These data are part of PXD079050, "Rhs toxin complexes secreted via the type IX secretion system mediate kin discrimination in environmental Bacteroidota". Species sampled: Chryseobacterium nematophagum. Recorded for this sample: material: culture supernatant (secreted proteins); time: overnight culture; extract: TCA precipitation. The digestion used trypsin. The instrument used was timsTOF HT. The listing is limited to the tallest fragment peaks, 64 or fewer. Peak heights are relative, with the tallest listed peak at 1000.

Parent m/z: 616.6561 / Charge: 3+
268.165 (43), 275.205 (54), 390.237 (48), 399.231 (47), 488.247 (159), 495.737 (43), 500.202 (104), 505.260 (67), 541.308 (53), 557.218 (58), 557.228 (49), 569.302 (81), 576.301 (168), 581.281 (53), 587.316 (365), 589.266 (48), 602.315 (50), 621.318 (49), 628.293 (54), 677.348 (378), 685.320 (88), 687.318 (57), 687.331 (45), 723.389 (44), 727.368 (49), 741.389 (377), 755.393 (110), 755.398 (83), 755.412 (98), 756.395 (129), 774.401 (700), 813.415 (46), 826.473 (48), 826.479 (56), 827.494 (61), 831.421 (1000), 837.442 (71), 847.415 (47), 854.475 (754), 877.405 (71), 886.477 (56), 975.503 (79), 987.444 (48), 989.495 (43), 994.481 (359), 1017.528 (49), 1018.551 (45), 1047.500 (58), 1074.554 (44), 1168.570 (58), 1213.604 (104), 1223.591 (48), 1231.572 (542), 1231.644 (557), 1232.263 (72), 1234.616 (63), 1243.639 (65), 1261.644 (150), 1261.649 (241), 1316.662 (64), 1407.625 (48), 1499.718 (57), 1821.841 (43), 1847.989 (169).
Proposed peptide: STGNKVPGLYGPTADDKK
ID confidence: firm, 99%
Modified residues: none | Monoisotopic mass: 1846.9425 Da | Error: +2.2 ppm | Matched intensity: 59% | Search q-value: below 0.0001 | Observed mass: 1846.946 Da
Peak assignments:
ion	m/z
y2	275.21
y3	390.24
y4	505.26
y5	576.30
y6	677.35
y7	774.40
y8	831.42
y9	994.48
y12	1261.64
b5	488.25
b6	587.32
b8	741.39
b9	854.48
b10	1017.53
b11	1074.55
y7-H2O	756.40
y8-H2O	813.42
y12-H2O	1243.64
b6-H2O	569.30
b9-NH3	837.44
a9	826.48
internal PGL	268.17
internal PTADD	500.20
internal PTADDK	628.29